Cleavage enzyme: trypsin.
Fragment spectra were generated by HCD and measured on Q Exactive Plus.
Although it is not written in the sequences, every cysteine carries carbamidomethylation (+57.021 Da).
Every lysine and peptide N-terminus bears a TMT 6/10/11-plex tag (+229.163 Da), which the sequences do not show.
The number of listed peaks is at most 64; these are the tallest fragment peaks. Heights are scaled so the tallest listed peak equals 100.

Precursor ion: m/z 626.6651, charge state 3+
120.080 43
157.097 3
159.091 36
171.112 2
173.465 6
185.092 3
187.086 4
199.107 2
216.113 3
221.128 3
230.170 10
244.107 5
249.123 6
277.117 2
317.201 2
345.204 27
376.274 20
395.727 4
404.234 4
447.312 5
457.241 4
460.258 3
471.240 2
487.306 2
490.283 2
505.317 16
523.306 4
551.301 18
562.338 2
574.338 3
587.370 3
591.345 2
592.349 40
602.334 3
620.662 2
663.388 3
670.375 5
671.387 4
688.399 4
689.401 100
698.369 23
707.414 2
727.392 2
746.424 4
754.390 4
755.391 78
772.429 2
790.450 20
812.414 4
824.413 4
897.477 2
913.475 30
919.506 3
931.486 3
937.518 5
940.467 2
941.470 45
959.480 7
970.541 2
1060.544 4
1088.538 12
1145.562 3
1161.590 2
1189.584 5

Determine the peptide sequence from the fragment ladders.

A neutral mass of 1876.973 Da follows from the precursor at m/z 626.6651 with charge 3+.

y series, C-terminal end first, starting from the mass of water plus a proton (19.018):
y1 376.274: +357.256 = K(+229.16)
y2 505.317: +129.043 = E
y3 592.349: +87.032 = S
y4 689.401: +97.052 = P
y5 790.450: +101.049 = T
y6 937.518: +147.068 = F
Last y ion to whole peptide (MH+): 940.46 = an unresolved gap

b fragments, read from the N-terminus, starting with one proton (1.007):
b1 317.201: +316.194 = S with the terminal +229.16
b2 404.234: +87.033 = S
b3 551.301: +147.067 = F
b4 698.369: +147.068 = F
b5 755.391: +57.022 = G
b6 941.470: +186.079 = W
b7 1088.538: +147.068 = F
b8 1189.584: +101.046 = T

Assigned peptide SSFFGWFTPSEK, theoretical mass 1876.977 Da.

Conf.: firm
Fragment ions: y(1) (376.274), y(2) (505.317), y(3) (592.349), y(4) (689.401), y(4)²⁺ (345.204), y(5) (790.450), y(5)²⁺ (395.727), y(6) (937.518), b(1) (317.201), b(2) (404.234), b(3) (551.301), b(4) (698.369), b(5) (755.391), b(6) (941.470), b(7) (1088.538), b(8) (1189.584), y(2)-H2O (487.306), y(3)-H2O (574.338), y(4)-H2O (671.387), y(6)-H2O (919.506), y(6)-H2O²⁺ (460.258), a(3) (523.306), a(4) (670.375), a(5) (727.392), a(6) (913.475), a(7) (1060.544), a(8) (1161.590), precursor-H2O³⁺ (620.662), internal PS-CO (157.097), internal TP-CO (171.112), internal PS (185.092), internal TP (199.107), internal GW-CO (216.113), internal FT-CO (221.128), internal GW (244.107), internal FT (249.123), imm F (120.080), imm W (159.091), cleaved tag (230.170)